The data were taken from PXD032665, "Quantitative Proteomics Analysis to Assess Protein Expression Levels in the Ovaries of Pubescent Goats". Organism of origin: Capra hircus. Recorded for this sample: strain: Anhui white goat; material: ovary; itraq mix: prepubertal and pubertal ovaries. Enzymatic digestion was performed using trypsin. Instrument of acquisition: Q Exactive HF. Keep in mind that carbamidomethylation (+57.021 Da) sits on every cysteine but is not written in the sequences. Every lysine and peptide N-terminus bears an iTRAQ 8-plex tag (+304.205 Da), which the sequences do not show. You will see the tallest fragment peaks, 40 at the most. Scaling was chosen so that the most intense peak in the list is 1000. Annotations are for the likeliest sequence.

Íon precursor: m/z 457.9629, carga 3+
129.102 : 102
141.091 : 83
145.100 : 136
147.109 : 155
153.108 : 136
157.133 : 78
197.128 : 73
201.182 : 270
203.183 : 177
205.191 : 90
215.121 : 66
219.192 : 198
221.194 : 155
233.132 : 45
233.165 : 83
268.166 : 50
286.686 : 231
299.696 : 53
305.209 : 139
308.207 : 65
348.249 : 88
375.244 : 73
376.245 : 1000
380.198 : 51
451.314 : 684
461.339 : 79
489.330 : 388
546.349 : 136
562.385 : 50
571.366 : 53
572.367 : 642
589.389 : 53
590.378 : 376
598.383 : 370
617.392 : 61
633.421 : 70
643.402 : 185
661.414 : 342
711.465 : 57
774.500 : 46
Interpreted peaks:
b_1	376.25
y_1	451.31
b_3-H2O	572.37
b_2	489.33
b_3	590.38
y_2	598.38
b_4	661.41
b_4-H2O	643.40
cleaved tag	305.21
a_1	348.25
a_2	461.34
a_4	633.42
y_3	711.47
y_2²⁺	299.70
a_3	562.39
b_5	774.50
Match: ALTALFK, probability 0.99
Modifications: only the fixed ones
Elemental formula: C51[13C]14H110N14[15N]2O15
Precursor error: -5.7 ppm
Backbone bonds with an ion: 6 of 6
Order taken from the database: none